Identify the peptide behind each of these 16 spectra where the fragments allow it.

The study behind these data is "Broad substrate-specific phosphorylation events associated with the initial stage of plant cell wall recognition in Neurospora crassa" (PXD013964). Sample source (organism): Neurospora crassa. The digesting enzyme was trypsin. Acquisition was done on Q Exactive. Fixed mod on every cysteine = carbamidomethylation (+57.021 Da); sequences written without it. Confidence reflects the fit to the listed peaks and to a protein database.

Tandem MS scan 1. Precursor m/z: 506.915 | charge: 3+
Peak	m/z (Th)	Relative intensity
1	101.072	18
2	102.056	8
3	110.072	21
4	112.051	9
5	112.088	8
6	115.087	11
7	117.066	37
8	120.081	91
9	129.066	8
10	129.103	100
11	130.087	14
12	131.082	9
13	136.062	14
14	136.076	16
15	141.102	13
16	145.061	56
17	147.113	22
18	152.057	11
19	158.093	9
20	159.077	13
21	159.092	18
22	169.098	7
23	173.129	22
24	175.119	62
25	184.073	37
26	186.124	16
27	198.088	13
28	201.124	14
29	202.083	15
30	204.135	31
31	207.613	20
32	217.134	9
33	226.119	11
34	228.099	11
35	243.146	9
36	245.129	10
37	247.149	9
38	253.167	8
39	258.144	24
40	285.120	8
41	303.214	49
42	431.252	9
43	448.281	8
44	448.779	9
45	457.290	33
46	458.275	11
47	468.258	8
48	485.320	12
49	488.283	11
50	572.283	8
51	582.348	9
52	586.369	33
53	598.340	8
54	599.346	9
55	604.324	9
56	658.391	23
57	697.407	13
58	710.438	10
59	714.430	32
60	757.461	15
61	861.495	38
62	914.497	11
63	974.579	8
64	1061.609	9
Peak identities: 101.072: Imm-Q; 112.088: Imm-R-NH3; 117.066: a2+; 120.081: Imm-F; 129.103: y1-H2O+; 130.087: y1-NH3+; 145.061: b2+; 147.113: y1+; 184.073: b3-H2O+; 202.083: b3+; 303.214: y2+; 431.252: y7-H3PO4++; 485.320: y4-H3PO4+; 586.369: y5-H3PO4+; 714.430: y6-H3PO4+; 861.495: y7-H3PO4+; 974.579: y8-H3PO4+; 1061.609: y9-H3PO4+
Match: SGGSASLFQTLS(ph)RK 0.90
Mods: phosphorylation on S12 | Molecular formula: C61H104N19O24P | Calculated monoisotopic mass: 1517.7239 Da | Protein match: Phosphoinositide phospholipase C (plc-1, Q7SBR2) | Measured neutral mass: 1517.723 Da

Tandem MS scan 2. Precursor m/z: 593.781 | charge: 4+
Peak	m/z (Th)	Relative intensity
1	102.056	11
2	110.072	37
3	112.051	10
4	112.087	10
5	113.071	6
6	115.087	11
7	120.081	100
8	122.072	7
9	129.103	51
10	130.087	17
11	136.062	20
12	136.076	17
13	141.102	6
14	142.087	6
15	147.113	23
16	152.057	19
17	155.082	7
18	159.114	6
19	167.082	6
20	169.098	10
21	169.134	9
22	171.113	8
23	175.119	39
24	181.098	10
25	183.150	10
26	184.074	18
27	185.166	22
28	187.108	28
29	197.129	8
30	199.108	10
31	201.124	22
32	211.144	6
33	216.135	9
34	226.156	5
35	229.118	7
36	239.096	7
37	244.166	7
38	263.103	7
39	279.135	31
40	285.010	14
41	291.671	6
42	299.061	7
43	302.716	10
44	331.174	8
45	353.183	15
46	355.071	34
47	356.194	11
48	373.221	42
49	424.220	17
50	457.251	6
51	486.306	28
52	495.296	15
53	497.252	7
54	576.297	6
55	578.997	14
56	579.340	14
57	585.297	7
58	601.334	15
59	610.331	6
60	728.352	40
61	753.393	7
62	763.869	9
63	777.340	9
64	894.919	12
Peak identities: 102.056: Imm-E; 112.087: Imm-R-NH3; 120.081: Imm-F; 175.119: y1+; 331.174: b3+; 356.194: y3-NH3+; 373.221: y3+; 486.306: y4+; 497.252: b5-H3PO4+; 601.334: y5+; 610.331: b6-H3PO4+; 728.352: b14-H3PO4++; 763.869: b15-H3PO4++; 777.340: b14++; 894.919: b17-H3PO4++
Match: SSRPS(ph)LEGGRPSFDAFDLPTR 0.75; or SSRPSLEGGRPS(ph)FDAFDLPTR 0.05; or another sequence or form 0.20
Same sequence; the site is what is uncertain.
Measured neutral mass: 2371.095 Da

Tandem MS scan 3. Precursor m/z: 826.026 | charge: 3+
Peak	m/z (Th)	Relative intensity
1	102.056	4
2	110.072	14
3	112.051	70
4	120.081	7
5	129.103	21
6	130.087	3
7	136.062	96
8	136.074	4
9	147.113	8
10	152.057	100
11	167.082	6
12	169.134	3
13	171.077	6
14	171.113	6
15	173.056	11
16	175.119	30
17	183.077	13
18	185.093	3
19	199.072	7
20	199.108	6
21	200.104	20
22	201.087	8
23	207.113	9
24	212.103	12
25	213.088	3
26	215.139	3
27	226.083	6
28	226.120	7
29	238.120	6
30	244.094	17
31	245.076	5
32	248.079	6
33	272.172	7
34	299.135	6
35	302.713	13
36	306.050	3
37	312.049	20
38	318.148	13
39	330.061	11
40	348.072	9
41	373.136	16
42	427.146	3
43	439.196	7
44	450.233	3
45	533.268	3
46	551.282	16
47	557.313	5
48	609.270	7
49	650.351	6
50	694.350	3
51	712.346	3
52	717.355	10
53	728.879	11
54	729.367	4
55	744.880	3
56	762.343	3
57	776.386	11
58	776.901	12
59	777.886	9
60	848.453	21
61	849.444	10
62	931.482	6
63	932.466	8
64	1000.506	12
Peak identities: 102.056: Imm-E; 173.056: b2+; 175.119: y1+; 226.083: b3-H2O+; 244.094: b3+; 373.136: b4+; 450.233: y4+; 533.268: y5-H2O+; 551.282: y5+; 609.270: y11++; 650.351: y6+; 848.453: y8+; 931.482: y9-H3PO4+
Match: DGAEIETSTPGGSGTST(ph)PTVTSSTR 0.65; or DGAEIETSTPGGSGTS(ph)TPTVTSSTR 0.05; or DGAEIETST(ph)PGGSGTSTPTVTSSTR 0.05; or another sequence or form 0.25
Same sequence; the site is what is uncertain.
Measured neutral mass: 2475.056 Da

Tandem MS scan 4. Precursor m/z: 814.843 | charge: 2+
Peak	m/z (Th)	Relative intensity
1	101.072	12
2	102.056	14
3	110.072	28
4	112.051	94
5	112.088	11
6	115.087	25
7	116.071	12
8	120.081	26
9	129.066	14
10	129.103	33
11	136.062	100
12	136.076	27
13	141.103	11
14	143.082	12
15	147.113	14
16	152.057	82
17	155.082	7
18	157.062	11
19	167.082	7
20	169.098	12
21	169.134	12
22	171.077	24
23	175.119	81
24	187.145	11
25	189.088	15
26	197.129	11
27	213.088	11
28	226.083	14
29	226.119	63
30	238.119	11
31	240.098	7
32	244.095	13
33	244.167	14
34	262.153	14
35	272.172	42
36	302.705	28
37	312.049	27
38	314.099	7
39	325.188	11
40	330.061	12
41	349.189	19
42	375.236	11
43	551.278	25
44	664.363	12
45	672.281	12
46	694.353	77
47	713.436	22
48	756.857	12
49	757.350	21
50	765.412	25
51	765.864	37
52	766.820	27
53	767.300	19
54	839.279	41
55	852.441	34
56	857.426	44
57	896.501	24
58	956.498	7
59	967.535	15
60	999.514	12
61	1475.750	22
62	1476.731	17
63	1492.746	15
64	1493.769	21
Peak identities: 112.088: Imm-R-NH3; 120.081: Imm-F; 157.062: b2-H2O+; 175.119: y1+; 244.095: b3-H2O+; 262.153: y2+; 349.189: y3+; 551.278: y5+; 664.363: y6+; 765.412: y7+; 765.864: prec-H3PO4++; 852.441: y8+; 999.514: y9+
Match: SSSSS(ph)NFSTITTSSR 0.25; or S(ph)SSSSNFSTITTSSR 0.20; or SS(ph)SSSNFSTITTSSR 0.20; or SSSS(ph)SNFSTITTSSR 0.20; or another sequence or form 0.15
Same sequence; the site is what is uncertain.
Protein match: Uncharacterized protein (NCU16555, V5IPF4) | Measured neutral mass: 1627.671 Da

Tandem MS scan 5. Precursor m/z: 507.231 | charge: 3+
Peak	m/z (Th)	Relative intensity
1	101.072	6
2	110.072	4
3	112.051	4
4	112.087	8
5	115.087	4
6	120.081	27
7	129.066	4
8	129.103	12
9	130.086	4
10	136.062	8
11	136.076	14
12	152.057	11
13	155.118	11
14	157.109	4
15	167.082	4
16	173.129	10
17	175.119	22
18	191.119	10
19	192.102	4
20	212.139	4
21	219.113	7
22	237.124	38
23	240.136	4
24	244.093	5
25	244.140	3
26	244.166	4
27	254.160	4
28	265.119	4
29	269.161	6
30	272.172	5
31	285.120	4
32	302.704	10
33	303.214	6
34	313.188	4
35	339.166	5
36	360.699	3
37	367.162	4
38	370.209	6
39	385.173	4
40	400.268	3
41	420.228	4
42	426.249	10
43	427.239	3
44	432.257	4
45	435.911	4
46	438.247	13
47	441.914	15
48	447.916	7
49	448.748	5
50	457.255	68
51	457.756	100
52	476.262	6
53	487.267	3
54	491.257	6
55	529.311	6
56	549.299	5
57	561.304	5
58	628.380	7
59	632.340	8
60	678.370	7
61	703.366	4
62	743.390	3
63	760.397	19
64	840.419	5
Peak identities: 112.087: Imm-R-NH3; 136.076: Imm-Y; 157.109: y1-H2O+; 175.119: y1+; 237.124: a2+; 265.119: b2+; 303.214: y2+; 313.188: int(IGAA); 432.257: y3+; 561.304: y4+; 632.340: y5+; 760.397: y7+
Match: TYT(ph)GGSIGAAEEKR 0.60; or TYTGGS(ph)IGAAEEKR 0.20; or T(ph)YTGGSIGAAEEKR 0.10; or TY(ph)TGGSIGAAEEKR 0.05
Same sequence; the site is what is uncertain.
Protein match: PAP2 domain-containing protein (NCU02755, Q7SCX9) | Measured neutral mass: 1518.671 Da

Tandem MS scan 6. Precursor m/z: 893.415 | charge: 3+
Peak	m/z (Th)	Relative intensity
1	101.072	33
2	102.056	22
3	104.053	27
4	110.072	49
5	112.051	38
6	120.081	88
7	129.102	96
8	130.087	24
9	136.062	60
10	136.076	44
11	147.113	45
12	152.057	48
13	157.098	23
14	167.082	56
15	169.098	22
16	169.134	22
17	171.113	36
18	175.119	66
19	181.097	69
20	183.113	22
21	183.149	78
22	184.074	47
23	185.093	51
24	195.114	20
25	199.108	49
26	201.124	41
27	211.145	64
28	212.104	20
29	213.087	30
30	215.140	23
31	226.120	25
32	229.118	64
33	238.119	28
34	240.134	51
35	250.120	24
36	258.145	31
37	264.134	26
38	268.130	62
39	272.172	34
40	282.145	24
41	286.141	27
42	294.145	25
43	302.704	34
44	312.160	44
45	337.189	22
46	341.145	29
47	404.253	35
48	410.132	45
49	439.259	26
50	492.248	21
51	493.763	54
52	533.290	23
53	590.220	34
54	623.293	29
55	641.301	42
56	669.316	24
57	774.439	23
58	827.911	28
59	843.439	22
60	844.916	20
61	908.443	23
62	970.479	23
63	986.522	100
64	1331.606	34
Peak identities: 101.072: Imm-Q; 102.056: Imm-E; 104.053: Imm-M; 129.102: y1-H2O+; 130.087: y1-NH3+; 147.113: y1+; 201.124: a2+; 229.118: b2+; 258.145: y2-H2O+; 268.130: int(PST-H2O); 286.141: int(PST); 312.160: b3-H3PO4+; 341.145: int(PDQ); 404.253: y3+; 410.132: b3+; 439.259: int(PLLD); 493.763: y8++; 533.290: y4+; 590.220: b5-H2O+; 641.301: b6-H3PO4+; 774.439: y6+; 827.911: y14++; 970.479: y17++; 986.522: y8+; 1331.606: y11+
Match: LDT(ph)PTMPSTPLLDDDPDQLEKEK 0.90
Mods: phosphorylation on T3 | Molecular formula: C111H181N26O46PS | Calculated monoisotopic mass: 2677.2082 Da | Protein match: Protein transporter sec72 (NCU07658, Q7SAX4) | Measured neutral mass: 2677.223 Da

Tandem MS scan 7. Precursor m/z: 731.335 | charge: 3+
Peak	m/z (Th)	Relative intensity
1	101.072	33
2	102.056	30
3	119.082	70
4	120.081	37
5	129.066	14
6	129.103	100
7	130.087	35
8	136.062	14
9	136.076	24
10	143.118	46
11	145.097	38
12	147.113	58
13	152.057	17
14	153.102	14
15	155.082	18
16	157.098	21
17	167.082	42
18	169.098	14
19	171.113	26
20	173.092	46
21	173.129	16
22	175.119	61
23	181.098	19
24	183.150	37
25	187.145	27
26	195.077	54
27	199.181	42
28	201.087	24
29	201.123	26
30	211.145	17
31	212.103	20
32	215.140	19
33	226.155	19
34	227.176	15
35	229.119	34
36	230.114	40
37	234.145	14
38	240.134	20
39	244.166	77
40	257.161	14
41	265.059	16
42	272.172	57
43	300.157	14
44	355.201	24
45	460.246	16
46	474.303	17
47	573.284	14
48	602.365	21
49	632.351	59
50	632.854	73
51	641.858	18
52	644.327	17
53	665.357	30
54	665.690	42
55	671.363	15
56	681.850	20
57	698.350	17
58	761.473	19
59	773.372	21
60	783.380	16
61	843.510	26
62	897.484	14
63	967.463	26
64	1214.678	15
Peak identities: 101.072: Imm-Q; 102.056: Imm-E; 129.103: y1-H2O+; 130.087: y1-NH3+; 145.097: a2+; 147.113: y1+; 155.082: b2-H2O+; 173.092: b2+; 226.155: y2-H2O+; 244.166: y2+; 355.201: y3-H2O+; 573.284: y5+; 644.327: y6+; 773.372: y7+
Match: TAEAEQT(ph)PIVEAVEAAEEPK 0.85; or another sequence or form 0.15
Mods: phosphorylation on T7 | Molecular formula: C90H147N22O39P | Calculated monoisotopic mass: 2190.9933 Da | Protein match: Uncharacterized protein (NCU01283, V5IMD1) | Measured neutral mass: 2190.983 Da

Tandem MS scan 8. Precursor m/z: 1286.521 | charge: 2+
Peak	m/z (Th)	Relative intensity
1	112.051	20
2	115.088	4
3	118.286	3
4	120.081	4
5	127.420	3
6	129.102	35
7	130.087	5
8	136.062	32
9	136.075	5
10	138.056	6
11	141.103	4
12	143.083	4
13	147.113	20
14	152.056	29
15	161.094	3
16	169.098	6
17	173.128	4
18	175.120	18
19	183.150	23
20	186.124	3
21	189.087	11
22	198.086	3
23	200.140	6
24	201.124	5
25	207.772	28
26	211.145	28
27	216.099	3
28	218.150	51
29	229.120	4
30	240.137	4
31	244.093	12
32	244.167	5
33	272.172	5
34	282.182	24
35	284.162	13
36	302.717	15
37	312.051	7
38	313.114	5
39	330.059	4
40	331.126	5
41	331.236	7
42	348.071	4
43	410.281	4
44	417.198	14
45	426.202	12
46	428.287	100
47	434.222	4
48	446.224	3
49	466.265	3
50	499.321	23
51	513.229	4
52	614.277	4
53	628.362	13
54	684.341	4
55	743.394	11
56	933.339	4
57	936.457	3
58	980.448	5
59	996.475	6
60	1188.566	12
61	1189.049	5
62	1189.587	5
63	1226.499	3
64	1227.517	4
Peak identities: 129.102: y1-H2O+; 130.087: y1-NH3+; 136.075: Imm-Y; 147.113: y1+; 161.094: a2+; 189.087: b2+; 200.140: y2-H2O+; 201.124: y2-NH3+; 218.150: y2+; 282.182: int(APL); 284.162: b3-H2O+; 331.236: y3+; 417.198: b4+; 428.287: y4+; 499.321: y5+; 614.277: b6-H3PO4+; 628.362: y6+; 743.394: y7+
Match: TSIDQS(ph)INYKDDS(ph)SDDEAPLAK 0.25; or TSIDQSINYKDDS(ph)S(ph)DDEAPLAK 0.20; or TSIDQS(ph)INYKDDSS(ph)DDEAPLAK 0.15; or TSIDQSINY(ph)KDDS(ph)SDDEAPLAK 0.10; or another sequence or form 0.30
Same sequence; the site is what is uncertain.
Measured neutral mass: 2571.027 Da

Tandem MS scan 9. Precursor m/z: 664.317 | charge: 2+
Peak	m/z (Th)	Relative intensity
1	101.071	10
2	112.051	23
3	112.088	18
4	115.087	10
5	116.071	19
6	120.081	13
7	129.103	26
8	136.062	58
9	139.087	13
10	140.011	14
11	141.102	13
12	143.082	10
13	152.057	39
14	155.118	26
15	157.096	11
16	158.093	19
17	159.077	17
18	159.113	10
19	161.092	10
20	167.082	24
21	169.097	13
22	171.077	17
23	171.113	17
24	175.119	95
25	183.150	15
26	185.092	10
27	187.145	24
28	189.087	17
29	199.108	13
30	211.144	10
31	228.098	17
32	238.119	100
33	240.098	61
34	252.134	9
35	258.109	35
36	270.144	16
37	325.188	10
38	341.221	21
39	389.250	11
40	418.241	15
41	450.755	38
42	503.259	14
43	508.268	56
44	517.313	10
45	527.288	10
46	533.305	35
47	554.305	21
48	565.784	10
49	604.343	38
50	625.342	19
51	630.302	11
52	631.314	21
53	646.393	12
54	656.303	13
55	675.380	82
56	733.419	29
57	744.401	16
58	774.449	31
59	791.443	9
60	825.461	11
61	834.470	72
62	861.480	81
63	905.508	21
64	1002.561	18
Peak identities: 112.088: Imm-R-NH3; 158.093: y1-NH3+; 159.077: b2+; 175.119: y1+; 228.098: b3-H3PO4+; 252.134: int(PAT-H2O); 270.144: int(PAT); 389.250: y3+; 533.305: y5+; 646.393: y6+; 733.419: y7+; 834.470: y8+; 905.508: y9+; 1002.561: y10+
Match: SAS(ph)PATSIGSLTR 0.95
Mods: phosphorylation on S3 | Molecular formula: C51H91N16O23P | Calculated monoisotopic mass: 1326.6181 Da | Protein match: BAR domain-containing protein (NCU01068, Q1K8A1) | Measured neutral mass: 1326.619 Da

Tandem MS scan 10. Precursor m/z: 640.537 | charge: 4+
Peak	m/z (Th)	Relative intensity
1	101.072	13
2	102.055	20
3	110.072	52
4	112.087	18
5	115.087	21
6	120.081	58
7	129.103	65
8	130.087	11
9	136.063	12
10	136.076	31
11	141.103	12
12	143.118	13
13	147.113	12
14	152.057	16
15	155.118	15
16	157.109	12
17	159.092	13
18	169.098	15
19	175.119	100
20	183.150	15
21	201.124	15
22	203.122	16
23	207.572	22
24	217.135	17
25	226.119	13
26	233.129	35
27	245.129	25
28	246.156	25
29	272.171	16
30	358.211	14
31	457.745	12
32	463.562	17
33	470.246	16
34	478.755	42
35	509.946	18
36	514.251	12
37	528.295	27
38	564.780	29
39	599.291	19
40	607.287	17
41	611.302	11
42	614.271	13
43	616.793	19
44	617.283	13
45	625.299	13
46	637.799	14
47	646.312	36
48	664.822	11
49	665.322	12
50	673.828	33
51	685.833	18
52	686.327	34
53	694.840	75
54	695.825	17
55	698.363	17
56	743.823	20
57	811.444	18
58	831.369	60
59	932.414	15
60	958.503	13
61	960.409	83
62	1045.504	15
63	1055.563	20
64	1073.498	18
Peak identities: 102.055: Imm-E; 112.087: Imm-R-NH3; 136.076: Imm-Y; 157.109: y1-H2O+; 175.119: y1+; 203.122: a2+; 478.755: y8-H3PO4++; 564.780: y10-H3PO4++; 617.283: b5+; 646.312: y11-H3PO4++; 694.840: y12-H3PO4++; 695.825: b12++; 743.823: y12++; 831.369: b7+; 932.414: a8+; 960.409: b8+; 1045.504: a9+; 1073.498: b9+
Match: VMDRDVDELPYGDERPSS(ph)SRR 0.30; or VMDRDVDELPYGDERPSSS(ph)RR 0.30; or VMDRDVDELPYGDERPS(ph)SSRR 0.25
Same sequence; the site is what is uncertain.
Protein match: Formin binding protein (NCU03062, Q7SD01) | Measured neutral mass: 2558.119 Da

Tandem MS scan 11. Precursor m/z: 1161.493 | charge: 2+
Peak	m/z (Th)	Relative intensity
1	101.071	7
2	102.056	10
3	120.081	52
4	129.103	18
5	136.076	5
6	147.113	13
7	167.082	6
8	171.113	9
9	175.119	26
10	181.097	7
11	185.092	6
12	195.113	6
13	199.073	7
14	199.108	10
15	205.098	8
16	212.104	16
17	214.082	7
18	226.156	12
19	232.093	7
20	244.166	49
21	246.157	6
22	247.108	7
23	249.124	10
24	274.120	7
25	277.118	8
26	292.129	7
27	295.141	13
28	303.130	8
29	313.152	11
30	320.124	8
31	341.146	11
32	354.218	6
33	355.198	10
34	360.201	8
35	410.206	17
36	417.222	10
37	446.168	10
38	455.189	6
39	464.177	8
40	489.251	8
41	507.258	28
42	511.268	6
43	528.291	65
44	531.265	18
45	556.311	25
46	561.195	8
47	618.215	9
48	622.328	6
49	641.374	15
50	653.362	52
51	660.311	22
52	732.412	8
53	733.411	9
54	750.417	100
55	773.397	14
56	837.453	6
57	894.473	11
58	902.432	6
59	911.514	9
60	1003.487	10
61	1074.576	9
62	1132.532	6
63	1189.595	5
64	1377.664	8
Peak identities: 101.071: Imm-Q; 136.076: Imm-Y; 175.119: y1+; 214.082: b3-H2O+; 232.093: b3+; 303.130: b4+; 360.201: y3+; 511.268: y5-NH3+; 528.291: y5+; 641.374: y6+; 837.453: y8-NH3+; 894.473: y9-NH3+; 911.514: y9+; 1074.576: y10+; 1189.595: y11+; 1377.664: y13+
Match: SSGAST(ph)PNYGMDYGNVLPAGQR 0.60; or SSGASTPNY(ph)GMDYGNVLPAGQR 0.15; or SSGAS(ph)TPNYGMDYGNVLPAGQR 0.10
Same sequence; the site is what is uncertain.
Protein match: 1,3-beta-glucan synthase (do, Q7S0A7) | Measured neutral mass: 2320.971 Da

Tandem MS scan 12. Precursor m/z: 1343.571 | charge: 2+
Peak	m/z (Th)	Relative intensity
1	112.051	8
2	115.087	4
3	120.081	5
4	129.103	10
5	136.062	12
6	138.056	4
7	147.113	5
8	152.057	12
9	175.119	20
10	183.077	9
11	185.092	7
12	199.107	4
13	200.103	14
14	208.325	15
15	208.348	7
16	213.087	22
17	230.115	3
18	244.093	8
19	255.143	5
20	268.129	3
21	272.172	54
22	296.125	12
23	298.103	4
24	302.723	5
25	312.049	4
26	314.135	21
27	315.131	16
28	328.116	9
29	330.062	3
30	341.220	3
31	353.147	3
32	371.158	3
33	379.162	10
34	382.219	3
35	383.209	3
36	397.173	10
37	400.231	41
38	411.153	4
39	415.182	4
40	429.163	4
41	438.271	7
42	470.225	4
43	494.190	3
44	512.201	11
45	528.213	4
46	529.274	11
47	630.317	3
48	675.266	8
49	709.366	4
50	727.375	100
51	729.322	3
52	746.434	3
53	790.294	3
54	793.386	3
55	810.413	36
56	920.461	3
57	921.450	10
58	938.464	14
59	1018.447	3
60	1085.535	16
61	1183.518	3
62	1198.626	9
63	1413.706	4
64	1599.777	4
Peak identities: 120.081: Imm-F; 175.119: y1+; 183.077: b2-NH3+; 185.092: int(DP-CO); 199.107: int(PT); 200.103: b2+; 213.087: int(DP); 244.093: int(QD); 255.143: y2-NH3+; 272.172: y2+; 296.125: int(PDT-H2O); 298.103: b3-NH3+; 314.135: int(PDT); 315.131: b3+; 328.116: int(DPD); 382.219: y3-H2O+; 400.231: y3+; 415.182: int(PDTT); 429.163: int(DPDT); 529.274: y4+; 630.317: y5+; 675.266: int(PDTTME); 709.366: y6-H2O+; 727.375: y6+; 810.413: y7-H3PO4+; 938.464: y8-H3PO4+; 1085.535: y9-H3PO4+; 1183.518: y9+; 1198.626: y10-H3PO4+; 1413.706: y12-H3PO4+; 1599.777: y14-H3PO4+
Match: AQDPDTTMEGESQLFQT(ph)PTEQPR 0.99
Mods: phosphorylation on T17 | Molecular formula: C108H169N30O46PS | Calculated monoisotopic mass: 2685.1266 Da | Protein match: U3 snoRNA associated (NCU07551, Q7S2Z8) | Measured neutral mass: 2685.127 Da

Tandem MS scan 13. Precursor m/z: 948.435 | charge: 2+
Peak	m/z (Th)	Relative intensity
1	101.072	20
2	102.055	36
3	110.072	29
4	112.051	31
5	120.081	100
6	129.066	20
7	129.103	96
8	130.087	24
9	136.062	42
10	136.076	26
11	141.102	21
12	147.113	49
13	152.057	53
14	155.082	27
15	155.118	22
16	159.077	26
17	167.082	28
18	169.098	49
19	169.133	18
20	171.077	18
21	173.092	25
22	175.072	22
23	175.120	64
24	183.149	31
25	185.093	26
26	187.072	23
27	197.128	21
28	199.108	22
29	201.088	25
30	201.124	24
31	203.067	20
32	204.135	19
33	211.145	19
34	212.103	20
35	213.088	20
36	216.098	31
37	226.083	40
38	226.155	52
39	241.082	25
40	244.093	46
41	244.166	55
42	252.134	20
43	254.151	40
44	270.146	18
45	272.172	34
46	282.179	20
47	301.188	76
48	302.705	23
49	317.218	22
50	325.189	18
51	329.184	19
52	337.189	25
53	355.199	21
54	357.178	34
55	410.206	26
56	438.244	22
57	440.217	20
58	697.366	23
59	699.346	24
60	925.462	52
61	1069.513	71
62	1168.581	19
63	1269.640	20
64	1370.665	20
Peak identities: 101.072: Imm-Q; 110.072: Imm-H; 129.103: y1-H2O+; 130.087: y1-NH3+; 147.113: y1+; 175.072: b2+; 244.093: b3-H3PO4+; 317.218: y3+; 357.178: b4-H3PO4+; 697.366: y6+; 925.462: y8+; 1069.513: y10+; 1168.581: y11+; 1269.640: y12+; 1370.665: y13+
Match: SSS(ph)LATTVGSPMHQDGLK 0.70; or S(ph)SSLATTVGSPMHQDGLK 0.20
Same sequence; the site is what is uncertain.
Protein match: Ubiquitin carboxyl-terminal hydrolase 19 (NCU00398, U9W3G1) | Measured neutral mass: 1894.855 Da

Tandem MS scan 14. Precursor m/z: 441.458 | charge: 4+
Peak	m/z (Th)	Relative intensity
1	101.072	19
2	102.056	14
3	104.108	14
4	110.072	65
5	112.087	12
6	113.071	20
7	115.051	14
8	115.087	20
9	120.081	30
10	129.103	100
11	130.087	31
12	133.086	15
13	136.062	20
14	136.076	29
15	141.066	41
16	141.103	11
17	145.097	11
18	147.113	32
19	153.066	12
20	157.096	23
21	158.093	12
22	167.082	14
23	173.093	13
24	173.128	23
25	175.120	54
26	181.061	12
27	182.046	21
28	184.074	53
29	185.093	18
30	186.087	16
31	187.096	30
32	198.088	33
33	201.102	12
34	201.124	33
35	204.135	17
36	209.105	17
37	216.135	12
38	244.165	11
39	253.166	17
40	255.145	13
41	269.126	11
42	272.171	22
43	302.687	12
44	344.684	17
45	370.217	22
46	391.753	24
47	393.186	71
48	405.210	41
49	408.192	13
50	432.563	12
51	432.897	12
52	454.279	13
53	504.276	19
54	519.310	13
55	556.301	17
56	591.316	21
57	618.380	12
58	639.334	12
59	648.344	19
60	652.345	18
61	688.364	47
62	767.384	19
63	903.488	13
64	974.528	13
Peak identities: 110.072: Imm-H; 129.103: y1-H2O+; 130.087: y1-NH3+; 141.066: b2-H3PO4+; 147.113: y1+; 186.087: int(GGA); 198.088: b3-H3PO4+; 204.135: y2+; 269.126: b4-H3PO4+; 344.684: y8++; 393.186: int(PSHA); 405.210: y5+; 432.563: y14+++; 432.897: y14+++ M+1; 504.276: y6+; 556.301: y12++; 591.316: y7+; 639.334: y14-H2O++; 648.344: y14++; 688.364: y8+; 903.488: y10+; 974.528: y11+
Match: T(ph)GGATPSHASKPSVGGSGK 0.65; or TGGAT(ph)PSHASKPSVGGSGK 0.20; or TGGATPS(ph)HASKPSVGGSGK 0.10
Same sequence; the site is what is uncertain.
Protein match: Fimbrin (fim, Q7RVP7) | Measured neutral mass: 1761.803 Da

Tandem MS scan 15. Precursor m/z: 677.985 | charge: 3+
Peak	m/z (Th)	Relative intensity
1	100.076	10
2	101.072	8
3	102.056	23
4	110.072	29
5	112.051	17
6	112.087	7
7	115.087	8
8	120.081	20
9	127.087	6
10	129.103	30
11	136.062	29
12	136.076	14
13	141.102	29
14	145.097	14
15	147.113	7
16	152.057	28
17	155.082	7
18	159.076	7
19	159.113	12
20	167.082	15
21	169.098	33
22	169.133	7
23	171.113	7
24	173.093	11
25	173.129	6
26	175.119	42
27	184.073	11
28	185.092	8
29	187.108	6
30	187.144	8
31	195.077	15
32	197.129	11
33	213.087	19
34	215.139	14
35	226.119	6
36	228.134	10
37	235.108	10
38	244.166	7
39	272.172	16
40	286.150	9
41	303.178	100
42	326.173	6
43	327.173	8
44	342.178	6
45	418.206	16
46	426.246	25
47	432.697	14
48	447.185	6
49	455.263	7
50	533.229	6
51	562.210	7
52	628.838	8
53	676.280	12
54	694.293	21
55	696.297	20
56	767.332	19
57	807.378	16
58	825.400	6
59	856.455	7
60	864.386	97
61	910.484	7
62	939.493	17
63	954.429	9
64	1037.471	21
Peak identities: 101.072: Imm-Q; 102.056: Imm-E; 112.087: Imm-R-NH3; 136.076: Imm-Y; 141.102: int(PA-CO); 159.113: int(VS-CO); 169.098: int(PA); 175.119: y1+; 187.108: int(VS); 187.144: int(TI-CO); 197.129: int(TI-H2O); 215.139: int(TI); 235.108: int(AY); 286.150: y2-NH3+; 303.178: y2+; 418.206: y3+; 426.246: b4-H3PO4+; 432.697: y7++; 447.185: int(PAYD); 533.229: y4+; 694.293: b6-H2O+; 696.297: y5+; 767.332: y6+; 807.378: b7-H2O+; 856.455: b8-H3PO4+; 864.386: y7+; 954.429: b8+; 1037.471: b9-H2O+
Match: RTS(ph)VSTIETLPAYDDQR 0.60; or RT(ph)SVSTIETLPAYDDQR 0.30; or RTSVS(ph)TIETLPAYDDQR 0.05
Same sequence; the site is what is uncertain.
Protein match: Transcription factor ccg-8 (ccg-8, Q01306) | Measured neutral mass: 2030.933 Da

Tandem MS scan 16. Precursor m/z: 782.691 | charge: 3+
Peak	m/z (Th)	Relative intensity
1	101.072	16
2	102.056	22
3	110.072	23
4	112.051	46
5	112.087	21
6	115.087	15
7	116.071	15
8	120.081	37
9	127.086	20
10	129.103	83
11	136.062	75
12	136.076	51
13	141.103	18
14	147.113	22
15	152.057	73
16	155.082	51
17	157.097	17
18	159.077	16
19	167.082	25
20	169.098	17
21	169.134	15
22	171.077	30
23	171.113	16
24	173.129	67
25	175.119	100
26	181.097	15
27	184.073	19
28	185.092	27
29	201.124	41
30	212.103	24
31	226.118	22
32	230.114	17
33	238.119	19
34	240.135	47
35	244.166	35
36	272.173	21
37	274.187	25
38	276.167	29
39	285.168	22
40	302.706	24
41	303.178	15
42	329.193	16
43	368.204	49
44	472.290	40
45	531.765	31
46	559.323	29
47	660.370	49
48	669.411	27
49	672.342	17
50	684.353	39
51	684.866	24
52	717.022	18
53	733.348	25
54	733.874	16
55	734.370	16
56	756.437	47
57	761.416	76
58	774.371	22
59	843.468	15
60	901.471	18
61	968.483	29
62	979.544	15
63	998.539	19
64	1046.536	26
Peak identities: 101.072: Imm-Q; 112.087: Imm-R-NH3; 175.119: y1+; 212.103: int(GPG); 276.167: y2+; 285.168: b2+; 368.204: b3-H3PO4+; 472.290: y4+; 559.323: y5+; 660.370: y6+; 761.416: y7+; 1046.536: y10+
Match: RQT(ph)GM(ox)GALGSTSGPGMTTSPVTR 0.50; or RQTGM(ox)GALGS(ph)TSGPGMTTSPVTR 0.15; or RQT(ph)GMGALGSTSGPGM(ox)TTSPVTR 0.10; or RQTGM(ox)GALGSTS(ph)GPGMTTSPVTR 0.05; or another sequence or form 0.20
Same sequence; the site is what is uncertain.
Protein match: phosphoinositide 5-phosphatase (NCU03298, Q7SEP4) | Measured neutral mass: 2345.051 Da